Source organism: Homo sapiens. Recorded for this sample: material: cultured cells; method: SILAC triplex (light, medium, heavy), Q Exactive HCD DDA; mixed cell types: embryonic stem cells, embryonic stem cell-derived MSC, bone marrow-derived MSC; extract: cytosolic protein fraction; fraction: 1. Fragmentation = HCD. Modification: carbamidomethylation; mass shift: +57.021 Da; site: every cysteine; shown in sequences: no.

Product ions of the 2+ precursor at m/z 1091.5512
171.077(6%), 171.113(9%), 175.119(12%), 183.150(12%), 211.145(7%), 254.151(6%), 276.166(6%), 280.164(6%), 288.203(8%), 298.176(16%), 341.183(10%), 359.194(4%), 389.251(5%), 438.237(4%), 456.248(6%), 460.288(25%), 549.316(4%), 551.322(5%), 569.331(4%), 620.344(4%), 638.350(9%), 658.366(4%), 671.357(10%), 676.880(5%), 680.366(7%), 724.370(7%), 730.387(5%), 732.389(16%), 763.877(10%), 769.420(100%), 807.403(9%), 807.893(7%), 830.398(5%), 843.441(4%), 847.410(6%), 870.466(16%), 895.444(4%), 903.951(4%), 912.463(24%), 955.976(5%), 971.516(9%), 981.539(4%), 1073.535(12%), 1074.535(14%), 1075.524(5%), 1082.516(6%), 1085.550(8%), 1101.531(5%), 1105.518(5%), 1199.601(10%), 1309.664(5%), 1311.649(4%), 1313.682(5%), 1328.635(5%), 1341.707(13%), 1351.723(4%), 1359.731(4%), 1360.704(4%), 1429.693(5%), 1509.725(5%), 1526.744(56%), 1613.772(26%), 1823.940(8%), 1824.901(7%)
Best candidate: VATSPISPTENNTTPPDALTR - 99%
Precursor mass error: -1.6 ppm
Intensity explained: 67%
Measured neutral mass: 2181.088 Da
Residues the ladder does not order: V1-A2, P15-D17
Labelled peaks:
171.113,b2+
175.119,y1+
183.150,int. PI-CO
211.145,int. PI
254.151,b3-H2O+
276.166,y2+
280.164,int. SPI-H2O
298.176,int. SPI
341.183,b4-H2O+
359.194,b4+
389.251,y3+
438.237,b5-H2O+
456.248,b5+
460.288,y4+
551.322,b6-H2O+
569.331,b6+
638.350,b7-H2O+
763.877,y14++
769.420,y7+
870.466,y8+
903.951,y17-NH3++
912.463,y17++
955.976,y18++
971.516,y9+
1085.550,y10+
1199.601,y11+
1328.635,y12+
1429.693,y13+
1509.725,y14-NH3+
1526.744,y14+
1613.772,y15+